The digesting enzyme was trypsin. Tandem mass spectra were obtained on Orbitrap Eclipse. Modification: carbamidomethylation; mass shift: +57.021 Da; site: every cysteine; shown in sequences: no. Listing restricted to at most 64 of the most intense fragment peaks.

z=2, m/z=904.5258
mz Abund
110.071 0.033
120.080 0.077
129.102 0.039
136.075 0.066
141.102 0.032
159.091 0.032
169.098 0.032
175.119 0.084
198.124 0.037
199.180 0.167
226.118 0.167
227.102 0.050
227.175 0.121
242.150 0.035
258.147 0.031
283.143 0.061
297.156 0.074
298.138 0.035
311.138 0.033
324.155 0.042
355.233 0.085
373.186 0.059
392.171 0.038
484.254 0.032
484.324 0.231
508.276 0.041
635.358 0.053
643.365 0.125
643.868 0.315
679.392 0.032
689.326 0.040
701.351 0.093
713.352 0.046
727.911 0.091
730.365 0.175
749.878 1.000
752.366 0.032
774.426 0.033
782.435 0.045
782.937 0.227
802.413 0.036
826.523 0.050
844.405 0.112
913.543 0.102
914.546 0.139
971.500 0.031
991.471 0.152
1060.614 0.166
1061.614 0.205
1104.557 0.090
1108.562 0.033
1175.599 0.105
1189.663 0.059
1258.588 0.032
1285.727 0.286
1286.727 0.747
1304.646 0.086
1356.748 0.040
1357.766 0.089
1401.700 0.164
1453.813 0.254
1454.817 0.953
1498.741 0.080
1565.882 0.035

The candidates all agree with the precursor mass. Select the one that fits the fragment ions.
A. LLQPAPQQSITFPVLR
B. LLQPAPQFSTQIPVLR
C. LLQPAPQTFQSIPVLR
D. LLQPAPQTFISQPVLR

B
Matched b and y ions per candidate: 9 for A, 11 for B, 9 for C and 9 for D.

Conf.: 99%
Peaks accounted for:
- y1, 175.119
- y4, 484.324
- y7, 826.523
- y8, 913.543
- y9, 1060.614
- y11, 1285.727
- y11++, 643.365
- y12, 1356.748
- y13, 1453.813
- b2, 227.175
- b3, 355.233
- y14-H2O++, 782.435
- a2, 199.180
- int QPA, 297.156
- int PQF, 373.186
- int PQFSTQ, 689.326
- imm(F), 120.080
- y9 isotope, 1061.614